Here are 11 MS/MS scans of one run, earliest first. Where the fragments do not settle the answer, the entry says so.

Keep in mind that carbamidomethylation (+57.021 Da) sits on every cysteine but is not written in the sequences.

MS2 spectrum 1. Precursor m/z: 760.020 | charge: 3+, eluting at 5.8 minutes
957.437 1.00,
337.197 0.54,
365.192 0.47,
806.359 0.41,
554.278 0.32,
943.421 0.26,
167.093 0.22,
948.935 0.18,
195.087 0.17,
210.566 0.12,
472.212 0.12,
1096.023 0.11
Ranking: {"GLGHPGSGQTSNELHHDGQHGR": "about even, 60%"}
Peak labels: GH-CO internal 167.093; GH internal 195.087; a4 337.197; b4 365.192; y8++ 472.212; y5 554.278; y7 806.359; y8 943.421; y18++ 957.437

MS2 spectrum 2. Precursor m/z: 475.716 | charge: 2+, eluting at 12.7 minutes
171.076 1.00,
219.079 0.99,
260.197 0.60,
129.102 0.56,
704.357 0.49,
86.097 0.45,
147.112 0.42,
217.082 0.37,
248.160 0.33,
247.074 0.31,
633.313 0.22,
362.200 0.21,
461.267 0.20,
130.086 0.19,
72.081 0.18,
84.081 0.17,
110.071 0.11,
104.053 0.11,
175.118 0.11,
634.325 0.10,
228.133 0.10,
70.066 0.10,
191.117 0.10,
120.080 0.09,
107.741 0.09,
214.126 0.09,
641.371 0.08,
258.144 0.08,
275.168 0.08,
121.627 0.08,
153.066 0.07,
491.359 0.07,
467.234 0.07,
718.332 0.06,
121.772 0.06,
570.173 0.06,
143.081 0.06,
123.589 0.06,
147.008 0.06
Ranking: {"DMAGDVSQK": "almost certain, 99%"}
Peak labels: imm. V 72.081; imm. K-NH3 84.081; imm. M 104.053; y1-H2O 129.102; y1-NH3 130.086; y1 147.112; a2 219.079; b2 247.074; y2-NH3 258.144; y2 275.168; y3 362.200; y4 461.267; y6 633.313; y7 704.357

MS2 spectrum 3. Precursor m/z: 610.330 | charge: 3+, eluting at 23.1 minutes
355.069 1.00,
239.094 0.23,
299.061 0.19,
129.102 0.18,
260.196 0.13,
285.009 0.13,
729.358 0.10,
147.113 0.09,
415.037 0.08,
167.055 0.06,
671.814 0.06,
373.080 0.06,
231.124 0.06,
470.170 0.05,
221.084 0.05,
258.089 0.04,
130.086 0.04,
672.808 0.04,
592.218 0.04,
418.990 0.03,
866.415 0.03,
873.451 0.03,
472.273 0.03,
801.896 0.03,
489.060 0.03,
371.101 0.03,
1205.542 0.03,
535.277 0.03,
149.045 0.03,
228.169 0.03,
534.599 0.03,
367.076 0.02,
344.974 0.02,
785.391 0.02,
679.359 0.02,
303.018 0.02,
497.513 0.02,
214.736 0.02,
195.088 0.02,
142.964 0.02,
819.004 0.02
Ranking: {"VKHGDIITVHPCPDIK": "highly likely, 90%"}
Peak labels: y1-H2O 129.102; y1-NH3 130.086; y1 147.113; b2 228.169; y2 260.196; y4 472.273; b12++ 679.359; y6 729.358; b14++ 785.391; y7 866.415

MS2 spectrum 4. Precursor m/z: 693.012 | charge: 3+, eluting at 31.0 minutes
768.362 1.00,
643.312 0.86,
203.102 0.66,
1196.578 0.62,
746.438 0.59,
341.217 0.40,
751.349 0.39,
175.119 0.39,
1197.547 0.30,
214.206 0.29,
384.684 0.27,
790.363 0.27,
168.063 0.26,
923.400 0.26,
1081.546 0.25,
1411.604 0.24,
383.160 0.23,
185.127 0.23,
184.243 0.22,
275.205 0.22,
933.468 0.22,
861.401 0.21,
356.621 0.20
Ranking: {"TSGHLSNALDDGYTEIQKK": "highly likely, 90%"}
Peak labels: AL internal 185.127; y2 275.205; b4 383.160; b8++ 384.684; y6 746.438; b8 768.362; y9 1081.546; y10 1196.578

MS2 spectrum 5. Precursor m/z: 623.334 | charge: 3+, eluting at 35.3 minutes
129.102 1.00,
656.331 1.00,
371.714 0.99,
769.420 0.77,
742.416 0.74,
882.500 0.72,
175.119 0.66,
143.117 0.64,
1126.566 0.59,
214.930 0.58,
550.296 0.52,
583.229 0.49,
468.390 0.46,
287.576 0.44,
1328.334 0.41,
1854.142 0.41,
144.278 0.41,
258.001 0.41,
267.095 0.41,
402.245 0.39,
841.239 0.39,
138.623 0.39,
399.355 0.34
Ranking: {"RLEAEGILEDPDKVQR": "highly likely, 90%"}
Peak labels: y1 175.119; y6++ 371.714; y3 402.245; y9++ 550.296; b6 656.331; y6 742.416; b7 769.420; b8 882.500; b10 1126.566

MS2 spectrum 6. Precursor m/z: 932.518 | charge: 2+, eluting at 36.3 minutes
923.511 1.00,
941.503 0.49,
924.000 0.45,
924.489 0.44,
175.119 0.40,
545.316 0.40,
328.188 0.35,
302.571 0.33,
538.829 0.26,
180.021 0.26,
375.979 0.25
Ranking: {"VVEIAPAKDLPADVRDR": "highly likely, 90%"}
Peak labels: y1 175.119; b3 328.188; y4 545.316; b9 923.511; precursor-NH3++ 924.000; y8-NH3 924.489; y8 941.503

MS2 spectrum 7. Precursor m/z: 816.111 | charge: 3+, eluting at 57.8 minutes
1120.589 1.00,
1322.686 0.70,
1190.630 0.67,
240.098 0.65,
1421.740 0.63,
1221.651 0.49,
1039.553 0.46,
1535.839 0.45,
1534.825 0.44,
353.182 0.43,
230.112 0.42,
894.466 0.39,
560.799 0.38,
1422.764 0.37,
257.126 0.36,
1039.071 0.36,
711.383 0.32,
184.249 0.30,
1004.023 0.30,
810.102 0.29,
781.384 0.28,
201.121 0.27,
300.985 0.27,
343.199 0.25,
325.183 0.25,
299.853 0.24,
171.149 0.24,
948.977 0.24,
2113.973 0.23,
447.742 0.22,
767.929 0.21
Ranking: {"QQIAETQIIVTTPEKYDVITR": "highly likely, 90%"}
Peak labels: VT internal 201.121; TQ internal 230.112; b2-NH3 240.098; b2 257.126; TQI-H2O internal 325.183; TQI internal 343.199; b3-NH3 353.182; y9++ 560.799; y12++ 711.383; y13++ 767.929; b7-H2O 781.384; precursor-H2O+++ 810.102; b8-H2O 894.466; y18++ 1039.071; y9 1120.589; y10 1221.651; y11 1322.686; y12 1421.740; y13 1534.825; y13 13C 1535.839

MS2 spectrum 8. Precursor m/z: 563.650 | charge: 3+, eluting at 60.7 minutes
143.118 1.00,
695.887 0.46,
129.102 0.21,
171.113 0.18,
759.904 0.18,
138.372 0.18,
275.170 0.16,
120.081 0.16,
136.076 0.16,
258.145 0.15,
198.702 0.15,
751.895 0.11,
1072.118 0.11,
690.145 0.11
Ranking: {"GLQSFRLEGLEALQK": "about even, 60%"}
Peak labels: imm. F 120.081; y1-H2O 129.102; a2 143.118; b2 171.113; y2-NH3 258.145; y2 275.170; y12++ 695.887; y13++ 759.904

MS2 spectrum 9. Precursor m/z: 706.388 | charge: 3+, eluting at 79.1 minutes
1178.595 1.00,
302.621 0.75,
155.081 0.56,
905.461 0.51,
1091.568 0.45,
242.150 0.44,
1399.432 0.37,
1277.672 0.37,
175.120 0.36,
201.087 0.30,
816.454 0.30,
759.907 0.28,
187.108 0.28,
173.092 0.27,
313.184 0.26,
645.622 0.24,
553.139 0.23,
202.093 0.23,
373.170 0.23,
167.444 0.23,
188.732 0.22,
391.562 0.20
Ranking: {"ATAEILGALVSSVADTSVEKR": "highly likely, 90%"}
Peak labels: b2-H2O 155.081; b2 173.092; y1 175.120; VS internal 187.108; AE internal 201.087; LGA internal 242.150; b4 373.170; y15++ 759.907; y16++ 816.454; y8 905.461; y10 1091.568; y11 1178.595; y12 1277.672

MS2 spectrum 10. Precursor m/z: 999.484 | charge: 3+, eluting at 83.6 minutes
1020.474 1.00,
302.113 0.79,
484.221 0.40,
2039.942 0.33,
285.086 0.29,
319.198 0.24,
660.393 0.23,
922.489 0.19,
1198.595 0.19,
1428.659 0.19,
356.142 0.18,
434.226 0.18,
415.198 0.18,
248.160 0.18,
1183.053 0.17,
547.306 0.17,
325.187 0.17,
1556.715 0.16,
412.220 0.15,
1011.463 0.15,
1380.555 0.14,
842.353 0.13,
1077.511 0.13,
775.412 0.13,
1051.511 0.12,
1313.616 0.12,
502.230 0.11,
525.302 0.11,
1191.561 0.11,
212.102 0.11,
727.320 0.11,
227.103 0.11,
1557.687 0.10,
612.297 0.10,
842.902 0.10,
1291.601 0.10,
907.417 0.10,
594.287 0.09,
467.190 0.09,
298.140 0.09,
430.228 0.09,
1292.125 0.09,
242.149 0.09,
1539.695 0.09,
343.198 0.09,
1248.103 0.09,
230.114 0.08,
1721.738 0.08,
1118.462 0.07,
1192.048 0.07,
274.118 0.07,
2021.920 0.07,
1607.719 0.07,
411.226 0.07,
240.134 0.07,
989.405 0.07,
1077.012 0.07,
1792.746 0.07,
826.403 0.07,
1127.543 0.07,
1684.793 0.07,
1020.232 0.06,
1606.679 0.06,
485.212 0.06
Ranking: {"WDLSIQTIPEEKQDDFEFDILDATK": "almost certain, 99%"}
Peak labels: QT-H2O internal 212.102; PE internal 227.103; QT internal 230.114; IQ internal 242.149; y2 248.160; a2 274.118; b2 302.113; y3 319.198; IQT-H2O internal 325.187; IQT internal 343.198; PEE internal 356.142; b3 415.198; SIQT internal 430.228; y4 434.226; b4-H2O 484.221; b4 502.230; y5 547.306; PEEKQ internal 612.297; y6 660.393; PEEKQD internal 727.320; y7 775.412; b7-H2O 826.403; y14++ 842.902; y15++ 907.417; y8 922.489; y17-H2O++ 1011.463; y17++ 1020.474; y9 1051.511; y18++ 1077.012; y18++ 13C 1077.511; y19++ 1127.543; y20-NH3++ 1183.053; y20++ 1191.561; y10 1198.595; y21++ 1248.103; y11 1313.616; y12 1428.659; y13-NH3 1539.695; y13 1556.715; y14 1684.793; y17-H2O 2021.920; y17 2039.942

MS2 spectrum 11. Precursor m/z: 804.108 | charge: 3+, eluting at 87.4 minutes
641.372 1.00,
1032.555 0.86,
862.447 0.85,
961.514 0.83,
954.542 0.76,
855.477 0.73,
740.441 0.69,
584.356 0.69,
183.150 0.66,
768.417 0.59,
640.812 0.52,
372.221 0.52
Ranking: {"ALNEINIPIAESIAVSTVDEALK": "about even, 60%"}
Peak labels: b7 768.417; y8 862.447; y9 961.514; y10 1032.555

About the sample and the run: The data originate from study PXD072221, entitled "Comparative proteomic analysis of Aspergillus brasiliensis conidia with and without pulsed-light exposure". Sample species: Aspergillus brasiliensis CBS 101740. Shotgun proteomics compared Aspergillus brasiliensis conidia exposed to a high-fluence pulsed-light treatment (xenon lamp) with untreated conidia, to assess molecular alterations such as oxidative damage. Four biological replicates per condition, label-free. Experimental condition: strain: CBS 101740; material: conidia; treatment: untreated control; dose: 0 J/cm2. Digested with trypsin. Instrument | Q Exactive HF.